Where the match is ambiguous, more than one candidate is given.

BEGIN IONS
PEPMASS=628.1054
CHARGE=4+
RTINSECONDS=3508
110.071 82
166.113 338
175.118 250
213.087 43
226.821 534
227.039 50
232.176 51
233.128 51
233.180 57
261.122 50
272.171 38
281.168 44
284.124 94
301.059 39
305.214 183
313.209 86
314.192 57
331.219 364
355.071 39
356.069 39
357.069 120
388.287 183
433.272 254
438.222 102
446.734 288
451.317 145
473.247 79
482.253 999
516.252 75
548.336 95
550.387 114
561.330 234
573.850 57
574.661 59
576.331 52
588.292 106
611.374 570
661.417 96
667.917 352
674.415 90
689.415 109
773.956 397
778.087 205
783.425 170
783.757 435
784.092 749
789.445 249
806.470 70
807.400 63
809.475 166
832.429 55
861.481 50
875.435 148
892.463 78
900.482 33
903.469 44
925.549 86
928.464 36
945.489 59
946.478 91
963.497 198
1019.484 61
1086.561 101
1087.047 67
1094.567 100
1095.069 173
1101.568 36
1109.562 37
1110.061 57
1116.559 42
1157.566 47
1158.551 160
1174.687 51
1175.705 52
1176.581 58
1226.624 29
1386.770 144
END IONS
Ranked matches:
1) (+304.21)-QQLDK(+304.21)LPDAPYVSDRR (very high, 99%)
Modifications: a TMTpro tag on the N-terminus and a TMTpro tag on K5; Monoisotopic mass: 2508.3946 Da; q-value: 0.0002
Peak annotations: {"y(8)(2+)": 482.253, "b(5)(2+)": 611.374, "b(8)(2+)": 773.956, "y(2)": 331.219, "b(6)(2+)": 667.917, "y(2)(2+)": 166.113, "y(7)(2+)": 446.734, "b(1)": 433.272, "y(1)": 175.118, "b(4)": 789.445, "b(2)": 561.330, "y(8)": 963.497, "whole tag": 305.214, "b(9)(2+)": 809.475, "y(10)-17": 1158.551, "y(7)-17": 875.435, "y(10)(2+)": 588.292, "y(7)-17(2+)": 438.222, "int. LDK(+304.21)": 661.417, "int. DK(+304.21)": 548.336, "int. PDA": 284.124, "y(8)-17": 946.478, "b(3)": 674.415, "y(2)-18": 313.209, "y(8)-18(2+)": 473.247, "y(7)": 892.463, "y(4)-17": 516.252, "y(8)-18": 945.489, "y(2)-17": 314.192, "int. PY-28": 233.128, "int. PY": 261.122, "y(10)-18": 1157.566, "int. PD": 213.087}

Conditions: The proteins were cleaved with trypsin. Spectra were acquired on Orbitrap Fusion Lumos.